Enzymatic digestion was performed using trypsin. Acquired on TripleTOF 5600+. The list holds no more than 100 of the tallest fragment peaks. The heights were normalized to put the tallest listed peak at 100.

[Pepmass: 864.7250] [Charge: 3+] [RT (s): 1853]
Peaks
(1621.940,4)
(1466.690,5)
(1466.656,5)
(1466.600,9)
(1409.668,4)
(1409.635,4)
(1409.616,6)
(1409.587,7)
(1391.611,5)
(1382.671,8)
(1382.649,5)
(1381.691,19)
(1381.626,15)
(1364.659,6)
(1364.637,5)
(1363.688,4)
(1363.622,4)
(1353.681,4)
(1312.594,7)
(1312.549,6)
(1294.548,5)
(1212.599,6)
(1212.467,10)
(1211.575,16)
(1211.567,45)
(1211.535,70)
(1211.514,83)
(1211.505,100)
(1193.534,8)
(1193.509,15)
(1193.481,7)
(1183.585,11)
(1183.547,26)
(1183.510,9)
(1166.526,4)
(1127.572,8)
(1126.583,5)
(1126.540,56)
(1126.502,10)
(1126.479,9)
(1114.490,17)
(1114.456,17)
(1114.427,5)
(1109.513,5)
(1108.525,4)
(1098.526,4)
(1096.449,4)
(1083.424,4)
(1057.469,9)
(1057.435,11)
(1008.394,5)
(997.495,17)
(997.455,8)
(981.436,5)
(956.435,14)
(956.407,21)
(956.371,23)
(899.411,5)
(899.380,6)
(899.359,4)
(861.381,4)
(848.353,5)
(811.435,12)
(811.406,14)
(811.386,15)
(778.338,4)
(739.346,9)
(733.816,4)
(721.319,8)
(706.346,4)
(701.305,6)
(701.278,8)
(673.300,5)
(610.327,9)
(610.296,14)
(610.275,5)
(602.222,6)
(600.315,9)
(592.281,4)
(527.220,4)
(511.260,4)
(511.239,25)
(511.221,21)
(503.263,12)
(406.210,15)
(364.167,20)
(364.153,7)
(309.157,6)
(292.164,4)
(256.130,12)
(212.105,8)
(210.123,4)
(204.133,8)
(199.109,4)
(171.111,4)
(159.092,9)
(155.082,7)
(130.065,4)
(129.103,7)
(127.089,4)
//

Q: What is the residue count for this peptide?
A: It contains 24 residues.

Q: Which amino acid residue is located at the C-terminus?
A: Lysine, i.e. K.

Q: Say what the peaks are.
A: 129.10 = y1-H2O, 155.08 = internal GP, 159.09 = imm(W), 199.11 = internal PT, 204.13 = y2, 256.13 = internal GPT, 292.16 = b2, 309.16 = internal PPN, 364.17 = y3, 406.21 = b4, 503.26 = b5, 511.24 = y4, 592.28 = b11++, 600.32 = b6, 602.22 = internal PGTGC[Carbamidomethyl]E, 610.30 = y5, 733.82 = y14++, 739.35 = y6, 811.41 = b8, 899.38 = y7, 956.41 = y8, 997.50 = b9, 1057.44 = y9, 1096.45 = y10-H2O, 1108.53 = b10-H2O, 1109.51 = b10-NH3, 1114.46 = y10, 1126.54 = b10, 1166.53 = b11-NH3, 1183.55 = b11, 1193.51 = y11-H2O, 1211.51 = y11, 1294.55 = y12-H2O, 1312.55 = y12, 1363.62 = b13-H2O, 1364.64 = b13-NH3, 1381.63 = b13, 1391.61 = y13-H2O, 1409.62 = y13, 1466.66 = y14

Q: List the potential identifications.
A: KYGGPPPNWEGPTPGTGC[Carbamidomethyl]EVFC[Carbamidomethyl]GK (99%)